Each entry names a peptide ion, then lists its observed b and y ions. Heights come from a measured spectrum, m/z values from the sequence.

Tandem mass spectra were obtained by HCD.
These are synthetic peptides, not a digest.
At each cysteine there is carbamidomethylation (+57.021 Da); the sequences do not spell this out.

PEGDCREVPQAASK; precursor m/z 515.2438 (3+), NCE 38
147.113	450 "y1"
227.103	346 "b2"
234.145	781 "y2"
284.124	78 "b3"
301.169	50 "y6++"
305.182	285 "y3"
376.219	246 "y4"
399.151	233 "b4"
422.666	89 "b7++"
472.201	378 "b8++"
504.278	39 "y5"
520.727	127 "b9++"
573.290	1000 "y10++"
584.756	244 "b10++"
601.330	424 "y6"
620.275	112 "b11++"
630.804	72 "y11++"
659.314	436 "y12++"
723.836	480 "y13++"
844.325	63 "b7"
943.394	221 "b8"

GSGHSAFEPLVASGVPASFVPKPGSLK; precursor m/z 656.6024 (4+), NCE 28
145.061	14 "b2"
147.113	58 "y1"
260.197	24 "y2"
387.164	61 "b8++"
409.908	29 "y12+++"
426.173	27 "b5"
435.691	598 "b9++"
492.233	279 "b10++"
497.210	35 "b6"
501.303	60 "y5"
530.313	26 "y10++"
541.767	286 "b11++"
577.285	112 "b12++"
614.358	1000 "y12++"
617.696	98 "y19+++"
620.801	28 "b13++"
644.279	106 "b7"
663.893	91 "y13++"
692.403	234 "y14++"
726.451	213 "y7"
733.412	73 "y22+++"
735.919	401 "y15++"
762.423	54 "y23+++"
771.438	512 "y16++"
773.321	324 "b8"
820.972	189 "y17++"
825.519	33 "y8"
877.514	33 "y18++"
972.588	33 "y9"
983.458	332 "b10"
1059.620	39 "y10"
1082.526	54 "b11"
1227.710	200 "y12"

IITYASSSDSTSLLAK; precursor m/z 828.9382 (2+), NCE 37
147.113	181 "y1"
218.150	299 "y2"
227.175	1000 "b2"
328.223	376 "b3"
331.234	294 "y3"
444.318	195 "y4"
491.286	22 "b4"
531.350	260 "y5"
562.324	24 "b5"
632.398	114 "y6"
719.430	231 "y7"
834.457	110 "y8"
921.489	195 "y9"
1008.521	206 "y10"
1095.553	403 "y11"
1166.590	313 "y12"
1329.653	75 "y13"
1430.701	102 "y14"

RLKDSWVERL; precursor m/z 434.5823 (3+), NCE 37
132.102	24 "y1"
199.647	3 "b3++"
257.161	117 "b4++"
258.661	5 "y4++"
270.192	155 "b2"
288.203	190 "y2"
300.677	34 "b5++"
393.716	27 "b6++"
398.287	168 "b3"
417.246	530 "y3"
443.251	3 "b7++"
507.772	3 "b8++"
513.314	353 "b4"
516.314	1000 "y4"
600.346	96 "b5"
702.393	144 "y5"
786.426	28 "b6"
789.425	63 "y6"
904.452	21 "y7"
1032.547	4 "y8"

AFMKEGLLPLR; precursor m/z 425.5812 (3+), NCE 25
175.119	79 "y1"
193.132	196 "y3++"
219.113	89 "b2"
249.674	33 "y4++"
288.203	54 "y2"
332.660	3 "b6++"
350.153	9 "b3"
385.256	1000 "y3"
445.744	3 "b8++"
463.295	99 "y8++"
478.248	5 "b4"
498.340	123 "y4"
528.815	320 "y9++"
602.350	118 "y10++"
607.291	10 "b5"
611.424	11 "y5"
664.312	69 "b6"
668.445	85 "y6"
777.396	346 "b7"
797.488	167 "y7"
890.480	19 "b8"
925.583	21 "y8"

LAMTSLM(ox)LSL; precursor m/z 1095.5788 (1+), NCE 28
185.128	53 "b2"
316.169	63 "b3"
332.218	48 "y3"
417.217	93 "b4"
479.253	391 "y4"
504.249	250 "b5"
592.337	176 "y5"
617.333	396 "b6"
679.370	96 "y6"
764.368	1000 "b7"
780.417	205 "y7"
877.452	498 "b8"
911.458	145 "y8"
964.484	226 "b9"

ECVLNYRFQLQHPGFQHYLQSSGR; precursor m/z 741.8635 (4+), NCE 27
175.119	36 "y1"
232.140	11 "y2"
290.081	298 "b2"
319.172	29 "y3"
389.149	107 "b3"
405.709	25 "y7++"
406.204	134 "y4"
459.562	25 "y12+++"
474.238	55 "y8++"
502.233	13 "b4"
505.248	46 "y13+++"
534.263	303 "y5"
585.629	11 "y15+++"
605.787	13 "b9++"
611.802	16 "y10++"
640.313	49 "y11++"
647.347	424 "y6"
662.329	21 "b10++"
688.839	1000 "y12++"
719.015	68 "b17+++"
726.359	27 "b11++"
729.372	62 "y18+++"
757.368	166 "y13++"
773.369	89 "b18+++"
783.726	193 "y19+++"
794.888	95 "b12++"
810.410	235 "y7"
811.064	51 "b19+++"
821.398	45 "y14++"
821.740	400 "y20+++"
843.414	29 "b13++"
853.750	62 "b20+++"
859.435	563 "y21+++"
871.925	200 "b14++"
877.940	45 "y15++"
892.458	499 "y22+++"
930.778	14 "b23+++"
945.459	26 "b15++"
945.801	47 "y23+++"
947.469	73 "y8"
1009.489	135 "b16++"
1015.503	23 "y17++"
1075.528	15 "y9"
1078.018	67 "b17++"
1210.567	16 "b9"
1222.596	12 "y10"
1279.618	20 "y11"
1323.637	18 "b21++"
1323.651	18 "b10"
1376.671	46 "y12"
1451.710	37 "b11"
1641.788	12 "y14"

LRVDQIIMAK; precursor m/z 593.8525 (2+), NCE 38
147.113	520 "y1"
218.150	344 "y2"
270.192	43 "b2"
306.677	63 "b5++"
349.190	168 "y3"
363.219	49 "b6++"
462.274	56 "y4"
484.288	385 "b4"
612.346	882 "b5"
725.430	1000 "b6"
838.515	530 "b7"
969.555	238 "b8"
1040.592	70 "b9"

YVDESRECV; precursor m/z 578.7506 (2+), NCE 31
118.086	7 "y1"
263.139	86 "b2"
278.117	23 "y2"
378.166	28 "b3"
407.159	6 "y3"
563.261	17 "y4"
650.293	156 "y5"
750.342	11 "b6"
779.335	151 "y6"
879.384	8 "b7"
894.362	1000 "y7"
993.431	142 "y8"
1039.415	9 "b8"